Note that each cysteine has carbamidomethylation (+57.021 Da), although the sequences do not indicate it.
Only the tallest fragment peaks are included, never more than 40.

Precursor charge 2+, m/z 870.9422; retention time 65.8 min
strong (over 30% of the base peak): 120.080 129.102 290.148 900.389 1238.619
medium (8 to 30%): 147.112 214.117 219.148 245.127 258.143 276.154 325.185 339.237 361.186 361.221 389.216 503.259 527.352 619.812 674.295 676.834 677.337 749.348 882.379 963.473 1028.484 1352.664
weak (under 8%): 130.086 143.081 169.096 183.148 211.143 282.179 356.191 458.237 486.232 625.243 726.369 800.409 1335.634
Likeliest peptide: AAFVNPLKPEGPEDEK
Probability correct: 99%
Elemental formula: C78H121N19O26
Precursor mass error: -1.8 ppm
Share of listed intensity explained: 88%
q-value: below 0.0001
From protein: Acyl-CoA thioesterase 9, tandem duplicate 1 (ACOT9, A0A671XFC5)
Organism: Sparus aurata
Observed mass: 1739.870 Da
Ion assignments: 900.389 is y8, 120.080 is imm. F, 290.148 is b3, 1238.619 is y11, 129.102 is y1-H2O, 339.237 is internal PLK, 674.295 is y6, 276.154 is y2, 1028.484 is y9, 258.143 is y2-H2O, 1352.664 is y12, 147.112 is y1, 389.216 is b4, 361.221 is a4, 214.117 is internal VN, 619.812 is y11 2+, 882.379 is y8-H2O, 325.185 is internal NPL, 503.259 is b5, 677.337 is y12 2+ isotope, 676.834 is y12 2+, 361.186 is internal FVN, 211.143 is internal PL, 625.243 is internal PEGPED, 143.081 is b2, 130.086 is y1-NH3, 1335.634 is y12-NH3, 183.148 is internal PL-CO, 458.237 is internal FVNP, 486.232 is b5-NH3, 726.369 is y13 2+

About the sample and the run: The sample was taken from Sparus aurata. Recorded for this sample: material: skin mucus; treatment: hypoxia. Protease: trypsin. The mass spectrometer was Q Exactive.